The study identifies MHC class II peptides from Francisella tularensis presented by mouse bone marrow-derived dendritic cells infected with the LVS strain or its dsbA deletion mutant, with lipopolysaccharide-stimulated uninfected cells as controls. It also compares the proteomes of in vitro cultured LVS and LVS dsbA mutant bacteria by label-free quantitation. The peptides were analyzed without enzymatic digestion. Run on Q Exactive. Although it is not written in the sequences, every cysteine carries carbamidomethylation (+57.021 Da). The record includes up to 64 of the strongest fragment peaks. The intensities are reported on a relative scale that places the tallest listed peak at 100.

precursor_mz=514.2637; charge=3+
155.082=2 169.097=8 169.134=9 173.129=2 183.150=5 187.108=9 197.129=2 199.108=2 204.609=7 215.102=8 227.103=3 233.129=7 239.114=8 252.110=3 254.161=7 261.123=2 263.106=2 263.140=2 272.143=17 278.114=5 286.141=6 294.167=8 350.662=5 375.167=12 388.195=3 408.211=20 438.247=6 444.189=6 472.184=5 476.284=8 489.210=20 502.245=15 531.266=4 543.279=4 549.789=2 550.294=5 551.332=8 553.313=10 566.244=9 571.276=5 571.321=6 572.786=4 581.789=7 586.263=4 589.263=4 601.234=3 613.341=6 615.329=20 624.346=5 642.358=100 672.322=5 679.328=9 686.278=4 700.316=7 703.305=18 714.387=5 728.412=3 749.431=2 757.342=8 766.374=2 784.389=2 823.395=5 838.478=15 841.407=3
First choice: VDPYNNPVPRGLEA - highly likely, 90%
Modified residues: none
Bond coverage: 4 of 13
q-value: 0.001
Taxon: Mus musculus
Neutral mass: 1539.769 Da
Interpreted peaks: 642.358 [y6], 838.478 [y8 +PV], 215.102 [b2 +VD], 589.263 [b5 +PYN], 703.305 [b6 +N], 624.346 [y6-H2O], 686.278 [b6-NH3], 187.108 [a2], 375.167 [int. PYN], 489.210 [int. PYNN], 553.313 [int. PRGLE], 586.263 [int. PYNNP]